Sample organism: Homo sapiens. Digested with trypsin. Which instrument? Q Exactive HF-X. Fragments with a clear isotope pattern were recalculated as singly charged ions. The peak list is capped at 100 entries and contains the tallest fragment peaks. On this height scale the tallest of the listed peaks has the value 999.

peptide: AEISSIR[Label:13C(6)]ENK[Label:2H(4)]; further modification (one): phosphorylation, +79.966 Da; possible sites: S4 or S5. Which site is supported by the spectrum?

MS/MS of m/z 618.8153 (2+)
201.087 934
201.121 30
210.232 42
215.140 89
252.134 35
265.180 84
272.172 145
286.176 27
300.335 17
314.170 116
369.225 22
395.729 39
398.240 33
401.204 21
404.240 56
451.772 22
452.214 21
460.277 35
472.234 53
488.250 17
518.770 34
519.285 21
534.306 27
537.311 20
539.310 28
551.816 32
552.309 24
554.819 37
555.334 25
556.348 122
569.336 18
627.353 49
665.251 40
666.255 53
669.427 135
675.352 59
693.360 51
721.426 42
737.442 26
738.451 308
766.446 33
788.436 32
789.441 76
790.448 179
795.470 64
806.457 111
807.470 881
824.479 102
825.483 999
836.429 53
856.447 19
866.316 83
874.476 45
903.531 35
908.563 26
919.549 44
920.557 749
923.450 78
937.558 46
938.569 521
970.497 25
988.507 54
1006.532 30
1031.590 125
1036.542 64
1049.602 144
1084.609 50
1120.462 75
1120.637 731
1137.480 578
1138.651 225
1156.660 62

The answer is S5, corresponding to AEISS[Phospho]IR[Label:13C(6)]ENK[Label:2H(4)]. The evidence from b4 at 401.204 and y6 at 836.429 fits S5 and not S4.

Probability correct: 99%
Fragment annotation: 265.180: y2; 556.348: y4; 669.427: y5; 836.429: y6; 923.450: y7; 1036.542: y8; 518.770: y8^2; 201.087: b2; 314.170: b3; 401.204: b4; 539.310: y4-17; 738.451: y6-98; 825.483: y7-98; 938.569: y8-98; 534.306: y9-98^2; 874.476: b8-98; 988.507: b9-98; 286.176: a3